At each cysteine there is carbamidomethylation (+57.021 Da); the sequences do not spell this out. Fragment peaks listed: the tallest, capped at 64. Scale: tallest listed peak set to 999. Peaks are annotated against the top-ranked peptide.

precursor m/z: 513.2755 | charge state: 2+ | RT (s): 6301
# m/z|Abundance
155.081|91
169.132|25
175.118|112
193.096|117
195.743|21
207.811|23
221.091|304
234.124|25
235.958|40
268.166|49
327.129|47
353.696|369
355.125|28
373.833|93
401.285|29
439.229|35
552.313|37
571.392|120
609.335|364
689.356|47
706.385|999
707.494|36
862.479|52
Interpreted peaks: internal PG 155.08 | y1 175.12 | a2 193.10 | b2 221.09 | internal PGL 268.17 | y6 2+ 353.70 | y3 439.23 | y4 552.31 | y5 609.34 | y6-NH3 689.36 | y6 706.39 | y8 862.48
Ranking: {"YGVPGLTYR": 0.99}
Formula: C48H72N12O13
Monoisotopic mass: 1024.5342 Da
Precursor error: +2.2 ppm
Share of listed intensity explained: 84%
Protein: Probable outer membrane protein (PA2760, Q9I083)
Protein positions: 343-351
Organism: Pseudomonas aeruginosa
Order not fixed by the main ion series: T7-Y8

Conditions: Sample species: Pseudomonas aeruginosa PAO1. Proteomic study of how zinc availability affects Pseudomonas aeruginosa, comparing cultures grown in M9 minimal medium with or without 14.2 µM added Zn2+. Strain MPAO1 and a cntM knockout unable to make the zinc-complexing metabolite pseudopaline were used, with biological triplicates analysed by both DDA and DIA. Sample details: material: cells; medium: M9 minimal medium; time: 16 h (mid-log phase). The protease used was trypsin. Note that the instrument was Q Exactive.